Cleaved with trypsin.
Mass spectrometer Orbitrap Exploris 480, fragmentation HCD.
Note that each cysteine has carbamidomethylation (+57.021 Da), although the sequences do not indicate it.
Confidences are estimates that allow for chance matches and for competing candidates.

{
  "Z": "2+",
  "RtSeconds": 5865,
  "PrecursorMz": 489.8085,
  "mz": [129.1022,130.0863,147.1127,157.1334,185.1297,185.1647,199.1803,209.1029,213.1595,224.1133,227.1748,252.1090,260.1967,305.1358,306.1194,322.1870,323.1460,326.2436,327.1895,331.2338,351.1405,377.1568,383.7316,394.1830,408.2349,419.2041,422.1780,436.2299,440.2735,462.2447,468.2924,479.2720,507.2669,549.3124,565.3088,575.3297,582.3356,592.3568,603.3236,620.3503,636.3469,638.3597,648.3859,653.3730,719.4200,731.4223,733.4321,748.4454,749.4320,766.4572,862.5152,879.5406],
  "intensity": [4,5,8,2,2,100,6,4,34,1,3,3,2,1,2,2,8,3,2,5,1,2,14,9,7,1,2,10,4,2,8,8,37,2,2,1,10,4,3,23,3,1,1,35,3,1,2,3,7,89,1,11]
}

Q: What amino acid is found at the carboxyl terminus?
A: Lysine, symbol K.

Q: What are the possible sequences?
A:
#1 VILANHAIK [near certain, 99%]

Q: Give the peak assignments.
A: 185.1647 a2, 766.4572 y7, 653.3730 y6, 213.1595 b2, 383.7316 y7²⁺, 879.5406 y8, 582.3356 y5, 436.2299 LANH internal, 394.1830 ANHA internal, 323.1460 ANH internal, 147.1127 y1, 468.2924 y4, 749.4320 y7-NH3, 199.1803 IL-CO internal, 130.0863 y1-NH3, 331.2338 y3, 440.2735 y8²⁺, 129.1022 y1-H2O, 209.1029 HA internal, 636.3469 y6-NH3, 719.4200 b7, 227.1748 IL internal, 252.1090 NH internal, 326.2436 b3, 322.1870 HAI internal, 157.1334 LA-CO internal, 260.1967 y2, 185.1297 LA internal, 327.1895 y6²⁺, 565.3088 y5-NH3, 224.1133 NH-CO internal, 648.3859 b6, 862.5152 y8-NH3

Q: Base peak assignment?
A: m/z 185.1647 is assigned as a2, that is, the first 2 residues (VI), charge 1+, minus CO.